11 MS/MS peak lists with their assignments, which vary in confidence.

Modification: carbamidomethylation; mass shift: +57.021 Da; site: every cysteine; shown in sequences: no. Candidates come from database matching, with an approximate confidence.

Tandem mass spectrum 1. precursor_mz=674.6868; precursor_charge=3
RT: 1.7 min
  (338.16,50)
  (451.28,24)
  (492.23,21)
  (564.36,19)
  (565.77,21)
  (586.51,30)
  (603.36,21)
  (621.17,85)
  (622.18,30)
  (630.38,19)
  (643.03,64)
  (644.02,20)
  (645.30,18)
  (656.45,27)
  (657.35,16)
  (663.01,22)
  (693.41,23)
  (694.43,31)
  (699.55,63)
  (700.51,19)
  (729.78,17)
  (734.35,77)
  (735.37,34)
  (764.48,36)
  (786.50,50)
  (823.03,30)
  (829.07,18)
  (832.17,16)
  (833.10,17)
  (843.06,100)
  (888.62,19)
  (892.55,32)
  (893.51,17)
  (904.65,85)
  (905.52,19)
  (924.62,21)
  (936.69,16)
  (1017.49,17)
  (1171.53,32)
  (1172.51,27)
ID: N(+0.98)VYTDPLNVLQAELLYR
Conf.: possible, 55%
Also possible: NVYTDPLN(+0.98)VLQAELLYR - possible, 40%
The fragments leave the site open.
Peak assignments (best match): y2+ at 338.16 | y3+ at 451.28 | y4+ at 564.36 | y5+ at 693.41 | y6+ at 764.48 | y7+ at 892.55 | y14++ at 823.03 | y15++ at 904.65 | b9+ at 1017.49 | b10++ at 565.77 | b13++ at 729.78 | b14++ at 786.50 | b15++ at 843.06 | b16++ at 924.62 | b12-H2O++ at 656.45 | y7+ 13C at 893.51

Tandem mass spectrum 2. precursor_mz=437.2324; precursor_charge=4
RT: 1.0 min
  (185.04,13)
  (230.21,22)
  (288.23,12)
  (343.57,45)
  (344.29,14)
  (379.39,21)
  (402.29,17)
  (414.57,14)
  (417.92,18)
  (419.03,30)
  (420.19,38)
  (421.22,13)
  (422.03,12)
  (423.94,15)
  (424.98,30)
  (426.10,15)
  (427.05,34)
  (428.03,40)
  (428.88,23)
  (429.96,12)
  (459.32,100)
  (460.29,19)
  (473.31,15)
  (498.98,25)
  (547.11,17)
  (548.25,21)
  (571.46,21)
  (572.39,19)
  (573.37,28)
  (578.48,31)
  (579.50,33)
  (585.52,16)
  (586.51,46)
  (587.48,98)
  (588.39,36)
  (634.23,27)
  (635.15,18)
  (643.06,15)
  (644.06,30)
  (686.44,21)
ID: TRIQADMNDELAKIK
Conf.: unlikely, 25%
Also possible: something unlisted - likely, 75%
Peak assignments: y4+ at 459.32 | b11++ at 644.06 | a2+ or y4++ at 230.21 | y4+ 13C at 460.29

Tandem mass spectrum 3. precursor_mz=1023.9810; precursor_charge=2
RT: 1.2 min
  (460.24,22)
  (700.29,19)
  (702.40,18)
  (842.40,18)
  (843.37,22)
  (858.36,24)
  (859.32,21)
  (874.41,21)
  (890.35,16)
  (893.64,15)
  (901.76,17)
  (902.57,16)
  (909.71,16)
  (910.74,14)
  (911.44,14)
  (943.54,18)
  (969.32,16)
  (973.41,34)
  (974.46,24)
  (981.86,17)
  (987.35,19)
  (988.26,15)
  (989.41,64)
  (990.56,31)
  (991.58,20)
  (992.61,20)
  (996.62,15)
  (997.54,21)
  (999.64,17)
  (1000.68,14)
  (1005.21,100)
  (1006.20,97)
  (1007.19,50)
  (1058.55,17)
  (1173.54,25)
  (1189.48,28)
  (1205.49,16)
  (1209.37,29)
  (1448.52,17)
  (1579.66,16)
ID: unknown

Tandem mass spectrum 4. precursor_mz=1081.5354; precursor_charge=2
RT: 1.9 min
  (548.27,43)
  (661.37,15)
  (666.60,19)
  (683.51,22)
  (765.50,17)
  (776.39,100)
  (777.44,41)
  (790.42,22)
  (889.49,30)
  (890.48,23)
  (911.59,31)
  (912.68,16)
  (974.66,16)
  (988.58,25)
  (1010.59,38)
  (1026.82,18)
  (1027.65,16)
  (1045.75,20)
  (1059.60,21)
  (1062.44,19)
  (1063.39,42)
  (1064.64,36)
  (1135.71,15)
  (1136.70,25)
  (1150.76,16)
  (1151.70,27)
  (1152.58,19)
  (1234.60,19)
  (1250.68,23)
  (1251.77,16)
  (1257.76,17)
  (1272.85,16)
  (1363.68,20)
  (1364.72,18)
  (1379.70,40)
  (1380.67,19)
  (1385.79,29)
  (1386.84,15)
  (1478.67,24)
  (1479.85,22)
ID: MVNVGDVVEVMVLDIDEER at M+1
Conf.: unlikely, 30%
Also possible: something unlisted - likely, 70%
Peak assignments: y4+ at 548.27 | y5+ at 661.37 | y6+ at 776.39 | y7+ at 889.49 | y8+ at 988.58 | b13+ at 1385.79 | y6+ 13C at 777.44 | b13+ 13C at 1386.84

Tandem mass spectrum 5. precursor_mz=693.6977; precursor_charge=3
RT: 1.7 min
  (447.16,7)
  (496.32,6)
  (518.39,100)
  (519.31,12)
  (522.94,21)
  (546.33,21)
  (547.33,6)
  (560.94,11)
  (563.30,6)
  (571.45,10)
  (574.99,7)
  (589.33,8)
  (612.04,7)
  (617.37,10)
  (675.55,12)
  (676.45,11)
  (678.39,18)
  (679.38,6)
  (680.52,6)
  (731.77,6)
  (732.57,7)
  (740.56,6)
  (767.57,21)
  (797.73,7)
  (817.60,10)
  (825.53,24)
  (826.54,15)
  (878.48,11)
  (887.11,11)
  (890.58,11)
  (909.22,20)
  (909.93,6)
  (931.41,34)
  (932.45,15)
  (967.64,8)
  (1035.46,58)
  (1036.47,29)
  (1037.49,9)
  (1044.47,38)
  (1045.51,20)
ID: YVLAVAADQLPLFDE(+14.02)LCK
Conf.: likely, 80%
Also possible: YVLAVAADQLPLFD(+14.02)ELCK - unlikely, 5%; something unlisted - unlikely, 15%
The fragments leave the site open.
Peak assignments (best match): y4+ at 563.30 | y5+ at 678.39 | y6+ at 825.53 | y8+ at 1035.46 | y9++ at 574.99 | y12++ at 731.77 | y13++ at 767.57 | y16++ at 909.22 | b4+ at 447.16 | b5+ at 546.33 | b6+ at 617.37 | b9+ at 931.41 | b10+ at 1044.47 | b10++ at 522.94 | b11++ at 571.45 | b16++ at 887.11 | a6+ at 589.33 | y8++ or a5+ at 518.39 | b5+ 13C at 547.33 | y5+ 13C at 679.38 | y6+ 13C at 826.54 | b9+ 13C at 932.45 | y8+ 13C at 1036.47 | b10+ 13C at 1045.51

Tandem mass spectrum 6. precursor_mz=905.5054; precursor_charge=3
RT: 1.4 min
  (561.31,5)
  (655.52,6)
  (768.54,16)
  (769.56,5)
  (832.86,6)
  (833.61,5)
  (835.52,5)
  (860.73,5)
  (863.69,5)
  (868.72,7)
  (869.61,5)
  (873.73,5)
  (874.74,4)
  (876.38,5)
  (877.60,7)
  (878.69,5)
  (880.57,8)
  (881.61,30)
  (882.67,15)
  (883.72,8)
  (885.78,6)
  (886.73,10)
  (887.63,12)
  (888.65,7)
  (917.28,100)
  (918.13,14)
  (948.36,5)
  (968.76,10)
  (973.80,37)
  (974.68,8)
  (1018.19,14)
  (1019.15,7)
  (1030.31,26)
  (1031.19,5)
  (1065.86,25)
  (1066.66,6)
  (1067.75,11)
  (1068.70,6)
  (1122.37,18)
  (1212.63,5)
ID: LEEVIALLPGAERPTILPLAGEQQ(+0.98)R
Conf.: unlikely, 20%
Also possible: LEEVIALLPGAERPTILPLAGEQ(+0.98)QR - unlikely, 15%; something unlisted - likely, 65%
The fragments leave the site open.
Peak assignments (best match): y4+ at 561.31 | y17++ at 917.28 | y18++ at 973.80 | y20++ at 1065.86 | b6+ at 655.52 | b7+ at 768.54 | b8+ at 881.61 | b7+ 13C at 769.56 | b8+ 13C at 882.67

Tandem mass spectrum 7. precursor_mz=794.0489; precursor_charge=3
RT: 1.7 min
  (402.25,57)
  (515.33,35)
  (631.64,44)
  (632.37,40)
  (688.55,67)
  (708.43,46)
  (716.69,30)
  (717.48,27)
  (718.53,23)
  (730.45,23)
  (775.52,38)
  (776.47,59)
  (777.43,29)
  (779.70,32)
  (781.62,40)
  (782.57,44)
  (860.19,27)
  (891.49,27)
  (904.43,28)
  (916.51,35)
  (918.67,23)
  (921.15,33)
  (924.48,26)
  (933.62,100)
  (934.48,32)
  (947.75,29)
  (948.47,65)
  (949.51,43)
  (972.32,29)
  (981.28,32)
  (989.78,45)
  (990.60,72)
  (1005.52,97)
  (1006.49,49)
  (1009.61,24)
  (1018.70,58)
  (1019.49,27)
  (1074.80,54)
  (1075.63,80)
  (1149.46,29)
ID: NTM(+15.99)DN(+0.98)GATVLDILGGDNFIGLGR
Conf.: likely, 75%
Also possible: something unlisted - unlikely, 25%
Peak assignments: y4+ at 402.25 | y5+ at 515.33 | y7+ at 776.47 | y8+ at 891.49 | y9+ at 948.47 | y10+ at 1005.52 | y14++ at 730.45 | b11+ at 1149.46 | b12++ at 631.64 | b13++ at 688.55 | b14++ at 716.69 | b17++ at 860.19 | b18++ at 933.62 | b19++ at 989.78 | b20++ at 1018.70 | b9-NH3+ at 904.43 | b18-H2O++ at 924.48 | y20++ or b20-H2O++ at 1009.61 | y7+ 13C at 777.43 | y9+ 13C at 949.51 | y10+ 13C at 1006.49

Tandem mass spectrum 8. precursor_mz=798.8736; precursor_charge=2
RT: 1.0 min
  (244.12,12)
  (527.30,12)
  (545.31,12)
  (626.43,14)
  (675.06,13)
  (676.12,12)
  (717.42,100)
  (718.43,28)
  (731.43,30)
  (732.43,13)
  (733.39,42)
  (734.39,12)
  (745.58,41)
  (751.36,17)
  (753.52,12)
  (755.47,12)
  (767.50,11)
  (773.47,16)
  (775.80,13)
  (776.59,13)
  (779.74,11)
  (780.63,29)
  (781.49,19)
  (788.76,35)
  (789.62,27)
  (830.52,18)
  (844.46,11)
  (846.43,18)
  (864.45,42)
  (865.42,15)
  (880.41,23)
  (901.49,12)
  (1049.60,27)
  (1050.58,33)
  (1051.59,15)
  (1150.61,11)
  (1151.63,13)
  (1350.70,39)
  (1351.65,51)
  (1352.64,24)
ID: VFCSGEALP(+15.99)TALCR
Conf.: unlikely, 35%
Also possible: something unlisted - likely, 65%
Peak assignments: y6+ at 733.39 | y12+ at 1350.70 | b7+ at 751.36 | b8+ at 864.45 | a10+ at 1050.58 | y7+ or b8-H2O+ at 846.43 | y6+ 13C at 734.39 | b8+ 13C at 865.42

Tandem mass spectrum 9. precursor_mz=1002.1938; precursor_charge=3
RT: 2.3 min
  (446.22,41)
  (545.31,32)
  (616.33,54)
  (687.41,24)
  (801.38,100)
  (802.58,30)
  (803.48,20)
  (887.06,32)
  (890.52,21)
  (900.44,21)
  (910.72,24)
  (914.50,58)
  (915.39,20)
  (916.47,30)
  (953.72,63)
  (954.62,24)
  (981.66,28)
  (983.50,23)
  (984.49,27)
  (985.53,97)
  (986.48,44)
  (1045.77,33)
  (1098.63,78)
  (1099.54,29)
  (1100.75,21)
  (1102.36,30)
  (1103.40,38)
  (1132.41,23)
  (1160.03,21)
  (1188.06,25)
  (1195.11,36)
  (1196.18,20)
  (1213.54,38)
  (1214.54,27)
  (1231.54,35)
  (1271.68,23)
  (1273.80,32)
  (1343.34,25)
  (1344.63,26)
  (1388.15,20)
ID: M(+15.99)SDIINLIDSIAFQTNILALNAAVEAAR at M+1
Conf.: possible, 40%
Also possible: M(+15.99)SDIINIIDSIAFQ(+0.98)TNILALNAAVEAAR - unlikely, 25%; M(+15.99)SDIINLIDSIAFQ(+0.98)TNILALNAAVEAAR - unlikely, 15%; M(+15.99)SDIINLIDSIAFQTN(+0.98)ILALNAAVEAAR - unlikely, 5%
Peak assignments (best match): y4+ at 446.22 | y5+ at 545.31 | y6+ at 616.33 | y7+ at 687.41 | y8+ at 801.38 | y9+ at 914.50 | y10+ at 985.53 | y11+ at 1098.63 | y17++ at 887.06 | y24++ at 1271.68 | b8+ at 916.47 | b11+ at 1231.54 | b17++ at 953.72 | b19++ at 1045.77 | b20++ at 1102.36 | b22++ at 1195.11 | b25++ at 1344.63 | y8+ 13C at 802.58 | y9+ 13C at 915.39 | y10+ 13C at 986.48 | y11+ 13C at 1099.54

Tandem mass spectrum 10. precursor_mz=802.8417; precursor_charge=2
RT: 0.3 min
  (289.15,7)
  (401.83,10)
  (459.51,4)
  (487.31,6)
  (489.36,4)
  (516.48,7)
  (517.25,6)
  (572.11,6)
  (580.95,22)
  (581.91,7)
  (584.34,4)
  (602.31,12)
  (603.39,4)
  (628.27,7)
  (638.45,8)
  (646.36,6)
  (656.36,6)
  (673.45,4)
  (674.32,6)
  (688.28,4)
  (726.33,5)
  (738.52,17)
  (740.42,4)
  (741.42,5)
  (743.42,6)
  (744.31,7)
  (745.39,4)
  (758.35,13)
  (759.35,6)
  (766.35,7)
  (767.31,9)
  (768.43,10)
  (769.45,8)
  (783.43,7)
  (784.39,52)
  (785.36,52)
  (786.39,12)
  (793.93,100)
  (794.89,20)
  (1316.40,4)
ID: Q(+0.98)AEDENDREVEGGR
Conf.: probable, 90%
Peak assignments: y3+ at 289.15 | y6+ at 646.36 | y7++ at 401.83 | y8++ at 459.51 | y9++ at 516.48 | y10++ at 580.95 | y11++ at 638.45 | y13++ at 738.52 | b6+ at 688.28 | b11+ at 1316.40 | y6-H2O+ at 628.27 | y7-H2O+ at 784.39 | b7-H2O+ or y7-NH3+ at 785.36 | parent-H2O++ at 793.93

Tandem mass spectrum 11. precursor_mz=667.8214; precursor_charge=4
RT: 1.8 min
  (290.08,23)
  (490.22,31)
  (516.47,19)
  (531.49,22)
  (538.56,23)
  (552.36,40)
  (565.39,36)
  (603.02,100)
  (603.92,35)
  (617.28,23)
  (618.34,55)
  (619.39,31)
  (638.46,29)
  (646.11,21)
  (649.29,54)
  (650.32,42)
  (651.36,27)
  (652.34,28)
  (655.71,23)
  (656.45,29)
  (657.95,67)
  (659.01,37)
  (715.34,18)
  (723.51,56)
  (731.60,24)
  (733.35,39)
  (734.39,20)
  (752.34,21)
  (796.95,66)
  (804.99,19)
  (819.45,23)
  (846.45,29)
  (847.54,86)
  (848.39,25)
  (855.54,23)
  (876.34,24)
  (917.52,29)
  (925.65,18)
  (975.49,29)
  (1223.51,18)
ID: QGVLEEFGVTM(+31.99)IGATADAIDKAEDR
Conf.: probable, 90%
Peak assignments: y2+ at 290.08 | y4+ at 490.22 | y5+ at 618.34 | y6+ at 733.35 | y7+ at 846.45 | y8+ at 917.52 | y10++ at 552.36 | y11++ at 603.02 | y12++ at 638.46 | y14++ at 723.51 | y15++ at 804.99 | y16++ at 855.54 | y24+++ at 847.54 | b6+ at 656.45 | b11+ at 1223.51 | b17++ at 876.34 | y6-H2O+ at 715.34 | y6+ 13C at 734.39

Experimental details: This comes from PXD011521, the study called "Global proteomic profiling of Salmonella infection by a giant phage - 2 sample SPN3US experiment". Proteins were digested with trypsin. These spectra were measured on LTQ Orbitrap Velos. Fragment m/z values are accurate only to about 0.5.